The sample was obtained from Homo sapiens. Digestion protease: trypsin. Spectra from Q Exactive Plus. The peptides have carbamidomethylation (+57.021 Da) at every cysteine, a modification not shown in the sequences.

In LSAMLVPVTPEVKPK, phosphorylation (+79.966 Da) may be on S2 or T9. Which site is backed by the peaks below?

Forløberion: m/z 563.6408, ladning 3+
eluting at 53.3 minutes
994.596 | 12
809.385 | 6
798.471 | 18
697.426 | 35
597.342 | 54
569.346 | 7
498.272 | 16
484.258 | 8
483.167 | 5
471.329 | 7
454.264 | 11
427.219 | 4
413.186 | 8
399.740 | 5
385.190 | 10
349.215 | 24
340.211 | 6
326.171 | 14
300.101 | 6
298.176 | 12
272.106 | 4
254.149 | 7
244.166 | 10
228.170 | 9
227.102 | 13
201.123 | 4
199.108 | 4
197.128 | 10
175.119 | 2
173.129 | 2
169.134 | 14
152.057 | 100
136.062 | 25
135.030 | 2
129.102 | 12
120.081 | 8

site: S2 | peptide: LS[+79.9663]AMLVPVTPEVKPK. S2 accounts for b4 at 483.167, y7 at 798.471 and y9 at 994.596, which T9 cannot do.

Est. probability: 99%
Identified fragments: 244.166 y2 +PK, 471.329 y4 +VK, 697.426 y6 +PE, 349.215 y6(2+), 798.471 y7 +T, 399.740 y7(2+), 994.596 y9 +PV, 483.167 b4, 129.102 y1-H2O, 340.211 y6-H2O(2+), 254.149 b3-H3PO4, 385.190 b4-H3PO4, 498.272 b5-H3PO4, 597.342 b6-H3PO4, 169.134 internal-VP-CO, 173.129 internal-VT-CO, 197.128 internal-VP, 199.108 internal-TP, 201.123 internal-VT, 227.102 internal-PE, 228.170 internal-VK, 298.176 internal-PVT, 326.171 internal-PEV, 427.219 internal-VTPE, 454.264 internal-PEVK